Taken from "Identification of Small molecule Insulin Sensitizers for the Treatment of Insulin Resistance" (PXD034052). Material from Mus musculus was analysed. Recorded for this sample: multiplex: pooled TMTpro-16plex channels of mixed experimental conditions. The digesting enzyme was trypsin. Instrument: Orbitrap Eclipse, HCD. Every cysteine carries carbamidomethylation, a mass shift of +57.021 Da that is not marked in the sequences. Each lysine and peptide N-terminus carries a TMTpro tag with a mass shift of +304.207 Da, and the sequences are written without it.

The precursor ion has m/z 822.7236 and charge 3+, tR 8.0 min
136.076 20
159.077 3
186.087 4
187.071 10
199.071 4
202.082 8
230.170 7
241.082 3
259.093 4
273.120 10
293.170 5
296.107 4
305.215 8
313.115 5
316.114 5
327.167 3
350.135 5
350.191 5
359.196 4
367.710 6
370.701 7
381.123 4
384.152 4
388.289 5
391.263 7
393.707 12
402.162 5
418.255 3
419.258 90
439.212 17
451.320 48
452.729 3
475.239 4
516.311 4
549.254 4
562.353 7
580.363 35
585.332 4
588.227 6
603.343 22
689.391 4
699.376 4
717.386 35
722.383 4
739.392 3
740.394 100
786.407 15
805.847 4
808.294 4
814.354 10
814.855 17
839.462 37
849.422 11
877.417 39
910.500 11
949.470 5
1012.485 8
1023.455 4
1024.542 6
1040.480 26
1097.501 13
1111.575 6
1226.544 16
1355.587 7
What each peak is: {"451.320": "y1", "580.363": "y2", "740.394": "y3", "370.701": "y3^2", "839.462": "y4", "910.500": "y5", "1024.542": "y6", "1111.575": "y7", "419.258": "b1", "516.311": "b2", "603.343": "b3", "717.386": "b4", "877.417": "b5", "1040.480": "b6", "1097.501": "b7", "1226.544": "b8", "1355.587": "b9", "562.353": "y2-H2O", "722.383": "y3-H2O", "585.332": "b3-H2O", "699.376": "b4-H2O", "1023.455": "b6-NH3", "391.263": "a1", "689.391": "a4", "849.422": "a5", "1012.485": "a6", "159.077": "internal GE-CO", "186.087": "internal NA", "187.071": "internal GE", "202.082": "internal SN", "241.082": "internal EE-H2O", "259.093": "internal EE", "273.120": "internal SNA", "316.114": "internal GEE", "350.135": "internal YGE", "381.123": "internal CYG", "402.162": "internal ESNA", "136.076": "Imm-Y", "305.215": "whole tag"}
Rank 1: NPSNCYGEESNAVCEK
Posterior probability: 0.99
Runners-up: none found
PTMs: only the fixed ones; Chemical formula: C89[13C]14H162N24[15N]4O37S2; Intensity explained: 80%; Cleavages seen: 15 of 15; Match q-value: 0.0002; Precursor neutral mass: 2465.149 Da